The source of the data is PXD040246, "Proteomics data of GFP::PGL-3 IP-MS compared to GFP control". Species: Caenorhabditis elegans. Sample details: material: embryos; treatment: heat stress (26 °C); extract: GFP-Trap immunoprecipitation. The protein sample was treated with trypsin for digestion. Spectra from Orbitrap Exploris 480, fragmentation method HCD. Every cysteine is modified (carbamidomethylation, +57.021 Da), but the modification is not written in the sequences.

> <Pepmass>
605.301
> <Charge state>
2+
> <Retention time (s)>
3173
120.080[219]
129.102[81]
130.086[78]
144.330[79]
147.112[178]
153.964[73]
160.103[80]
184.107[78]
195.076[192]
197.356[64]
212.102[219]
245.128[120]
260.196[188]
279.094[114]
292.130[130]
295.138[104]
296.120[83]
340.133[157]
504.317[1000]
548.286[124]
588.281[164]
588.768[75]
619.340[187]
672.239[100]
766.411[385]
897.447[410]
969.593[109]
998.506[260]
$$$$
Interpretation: NPTMFDPFLK
Est. probability: 99%
Mods: none
Chemical formula: C57H84N12O15S
Calculated mass: 1208.5900 Da
Bond coverage: 8 of 9
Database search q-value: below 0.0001
Source protein: AP-3 complex subunit beta (apb-3, O62348)
Residues: 319-328
Organism: Caenorhabditis elegans
Residues the ladder does not order: P7-F8
Ion assignments: y(1) 147.11, y(2) 260.20, y(4) 504.32, y(5) 619.34, y(6) 766.41, y(7) 897.45, y(8) 998.51, y(9)(2+) 548.29, b(2) 212.10, y(1)-H2O 129.10, y(1)-NH3 130.09, b(2)-NH3 195.08, b(3)-H2O 295.14, b(3)-NH3 296.12, a(2) 184.11, int(PF) 245.13, imm F 120.08